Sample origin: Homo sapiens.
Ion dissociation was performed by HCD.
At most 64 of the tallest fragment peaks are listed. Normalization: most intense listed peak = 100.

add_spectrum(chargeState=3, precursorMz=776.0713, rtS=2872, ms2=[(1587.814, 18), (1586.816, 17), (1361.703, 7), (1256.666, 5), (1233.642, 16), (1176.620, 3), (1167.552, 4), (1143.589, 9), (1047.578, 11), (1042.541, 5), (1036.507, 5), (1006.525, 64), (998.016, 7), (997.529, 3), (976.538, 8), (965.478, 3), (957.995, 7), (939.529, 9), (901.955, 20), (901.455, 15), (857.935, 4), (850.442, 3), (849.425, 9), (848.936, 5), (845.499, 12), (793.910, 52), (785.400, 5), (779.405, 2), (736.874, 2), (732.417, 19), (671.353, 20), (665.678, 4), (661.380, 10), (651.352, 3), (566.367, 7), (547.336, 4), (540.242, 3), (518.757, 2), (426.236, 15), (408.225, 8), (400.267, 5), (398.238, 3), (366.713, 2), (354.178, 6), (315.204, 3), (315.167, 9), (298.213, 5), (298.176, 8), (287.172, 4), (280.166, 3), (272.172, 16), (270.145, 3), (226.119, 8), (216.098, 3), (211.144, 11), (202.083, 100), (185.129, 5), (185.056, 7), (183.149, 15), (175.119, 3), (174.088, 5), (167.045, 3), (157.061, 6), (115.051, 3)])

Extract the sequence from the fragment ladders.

Precursor: m/z 776.0713; charge: 3+; neutral mass: 2325.192 Da.

With water plus a proton (19.018) as the starting point, the y ladder from the C-terminus reads:
y1 175.119: +156.101 = R
y2 272.172: +97.053 = P
y3 400.267: +128.095 = K
y4 547.336: +147.069 = F
y5 661.380: +114.044 = N
y6 732.417: +71.037 = A
y7 845.499: +113.082 = L/I
y8 976.538: +131.039 = M
y9 1047.578: +71.040 = A
y10 1176.620: +129.042 = E
y11 1233.642: +57.022 = G
y12 1361.703: +128.061 = Q
y14 1586.816: +225.113 = a mass that would fit P + Q
MH+ minus the last y ion: 739.38 = a gap, not read here

b series (read from the N-terminus; start 1.007, a proton):
b2 202.083: +201.076 = a mass that would fit N + S
b3 315.167: +113.084 = L/I

From b 315.167, y 1586.816 and the neutral mass: 425.22 = a gap, not read here

What the steps support is (201.076 Da)L(425.22 Da)(225.113 Da)QGEAMLANFKPR; they leave the rest open. Mass does not tell L from I, so L stands for either.

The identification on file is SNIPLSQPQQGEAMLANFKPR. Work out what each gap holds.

SN accounts for the 201.076 gap (calc. 201.075).
PLSQ accounts for the 425.22 gap (calc. 425.227).
PQ accounts for the 225.113 gap (calc. 225.111).
Its calculated mass is 2325.190 Da, and the precursor gives 2325.192.

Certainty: 99%
Assigned peaks:
174.088  a2
175.119  y1
183.149  internal-IP-CO
185.056  b2-NH3
185.129  internal-LA
202.083  b2
211.144  internal-IP
216.098  internal-SQ
226.119  internal-QP
272.172  y2
280.166  internal-PLS-H2O
287.172  a3
298.176  internal-PLS
315.167  b3
354.178  internal-QPQ
366.713  y6^2+
400.267  y3
426.236  internal-PLSQ
540.242  internal-PQQGE
547.336  y4
651.352  internal-PLSQPQ
661.380  y5
671.353  y18^3+
732.417  y6
736.874  y13-NH3^2+
785.400  y14-NH3^2+
793.910  y14^2+
845.499  y7
848.936  y15-H2O^2+
849.425  y15-NH3^2+
857.935  y15^2+
901.455  y16^2+
901.955  y16^2+ isotope
957.995  y17^2+
976.538  y8
998.016  y18-NH3^2+
1006.525  y18^2+
1047.578  y9
1176.620  y10
1233.642  y11
1361.703  y12
1586.816  y14
1587.814  y14 isotope